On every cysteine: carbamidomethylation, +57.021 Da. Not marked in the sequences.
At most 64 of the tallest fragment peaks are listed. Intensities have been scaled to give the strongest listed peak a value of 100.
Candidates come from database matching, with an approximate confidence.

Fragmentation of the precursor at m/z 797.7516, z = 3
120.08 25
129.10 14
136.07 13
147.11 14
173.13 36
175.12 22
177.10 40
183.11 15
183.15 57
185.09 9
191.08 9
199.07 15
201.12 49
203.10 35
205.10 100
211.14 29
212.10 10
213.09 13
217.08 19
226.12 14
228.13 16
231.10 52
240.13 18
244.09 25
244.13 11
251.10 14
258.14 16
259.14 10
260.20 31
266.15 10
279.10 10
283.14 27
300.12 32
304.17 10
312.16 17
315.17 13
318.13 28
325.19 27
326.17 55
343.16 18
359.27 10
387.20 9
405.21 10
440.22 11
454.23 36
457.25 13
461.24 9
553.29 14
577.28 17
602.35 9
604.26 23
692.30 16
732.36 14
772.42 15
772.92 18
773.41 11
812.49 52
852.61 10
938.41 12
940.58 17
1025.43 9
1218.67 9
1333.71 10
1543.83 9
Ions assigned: 147.11 -> y1+ +K | 260.20 -> y2+ +L | 359.27 -> y3+ +V | 602.35 -> y5+ +NE | 812.49 -> y7+ +PI | 940.58 -> y8+ +K | 1218.67 -> y10+ +YD | 1333.71 -> y11+ +D | 1543.83 -> y13+ +PL | 772.42 -> y13++ | 205.10 -> b2+ +FG | 304.17 -> b3+ +V | 405.21 -> b4+ +T | 129.10 -> y1-H2O+ | 387.20 -> b4-H2O+ | 177.10 -> a2+ | 240.13 -> int. GVT-H2O | 258.14 -> int. GVT | 300.12 -> int. TES-H2O | 315.17 -> int. SLN | 318.13 -> int. TES | 325.19 -> int. LNP | 326.17 -> int. PLD | 343.16 -> int. NEV | 440.22 -> int. NPLD | 454.23 -> int. PINE | 553.29 -> int. PINEV | 604.26 -> int. PLDYD | 732.36 -> int. PLDYDK | 120.08 -> imm F | 136.07 -> imm Y | 772.92 -> y13++ iso1
Proposed sequence: FGVTESLNPLDYDKPINEVLK
Assignment confidence: confident
Calculated monoisotopic mass: 2390.2369 Da; Precursor error: -1.7 ppm; Share of listed intensity explained: 54%; Protein: S-(Hydroxymethyl)glutathione dehydrogenase / alcohol dehydrogenase (MGAL_10B048881, A0A8B6HNM7); Position in protein: 238-258; Observed mass: 2390.233 Da; Order taken from the database: F1-G2, E5-N8, P9-L10, Y12-D13, P15-I16, N17-E18

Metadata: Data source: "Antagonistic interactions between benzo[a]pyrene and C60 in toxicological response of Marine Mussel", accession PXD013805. organism=Mytilus galloprovincialis. The sample: material: digestive gland. Protein cleavage by trypsin. Spectra from LTQ Orbitrap Velos.